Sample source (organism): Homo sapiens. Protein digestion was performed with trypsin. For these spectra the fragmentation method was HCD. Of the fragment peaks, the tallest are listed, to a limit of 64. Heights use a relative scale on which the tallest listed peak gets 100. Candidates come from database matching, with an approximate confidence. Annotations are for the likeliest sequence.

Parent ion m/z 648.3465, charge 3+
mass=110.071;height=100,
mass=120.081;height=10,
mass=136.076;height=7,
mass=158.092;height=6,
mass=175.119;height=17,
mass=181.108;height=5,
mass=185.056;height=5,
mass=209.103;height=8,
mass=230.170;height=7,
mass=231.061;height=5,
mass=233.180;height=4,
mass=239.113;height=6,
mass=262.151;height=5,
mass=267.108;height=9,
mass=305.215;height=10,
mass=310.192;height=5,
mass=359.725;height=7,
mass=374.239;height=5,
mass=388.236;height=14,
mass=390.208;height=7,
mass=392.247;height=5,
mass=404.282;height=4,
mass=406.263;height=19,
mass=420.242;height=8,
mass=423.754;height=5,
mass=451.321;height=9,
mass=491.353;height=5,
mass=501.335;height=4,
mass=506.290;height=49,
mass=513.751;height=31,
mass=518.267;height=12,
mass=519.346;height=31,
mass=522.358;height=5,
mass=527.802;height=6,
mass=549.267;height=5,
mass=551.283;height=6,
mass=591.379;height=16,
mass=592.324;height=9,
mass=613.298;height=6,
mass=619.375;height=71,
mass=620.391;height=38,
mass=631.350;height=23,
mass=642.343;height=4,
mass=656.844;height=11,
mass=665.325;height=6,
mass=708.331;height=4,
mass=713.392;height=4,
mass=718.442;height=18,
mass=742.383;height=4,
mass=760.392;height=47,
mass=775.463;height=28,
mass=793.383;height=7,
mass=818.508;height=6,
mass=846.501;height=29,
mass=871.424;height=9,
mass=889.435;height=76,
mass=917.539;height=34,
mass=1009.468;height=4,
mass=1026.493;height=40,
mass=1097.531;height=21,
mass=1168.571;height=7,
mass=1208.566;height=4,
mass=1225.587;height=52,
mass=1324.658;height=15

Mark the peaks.
110.071: imm(H); 158.092: y1-NH3; 175.119: y1; 181.108: internal AH-CO; 209.103: internal AH; 239.113: internal HE-CO; 262.151: y2; 267.108: internal HE; 305.215: cleaved tag; 390.208: y3; 392.247: b1; 506.290: b2; 513.751: y8²⁺; 518.267: y4; 527.802: b8²⁺; 549.267: y9²⁺; 591.379: a3; 592.324: b9²⁺; 613.298: y11²⁺; 619.375: b3; 631.350: y5; 642.343: precursor-H2O³⁺; 656.844: b10²⁺; 713.392: b11²⁺; 718.442: b4; 742.383: y6-H2O; 760.392: y6; 775.463: b5; 818.508: a6; 846.501: b6; 871.424: y7-H2O; 889.435: y7; 917.539: b7; 1009.468: y8-NH3; 1026.493: y8; 1097.531: y9; 1168.571: y10; 1208.566: y11-NH3; 1225.587: y11; 1324.658: y12

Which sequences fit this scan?
[TMTpro]-SNLVGAAHEELQQSR, probability 99%

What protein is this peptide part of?
Prelamin-A/C (LMNA, P02545), residues 282 to 296.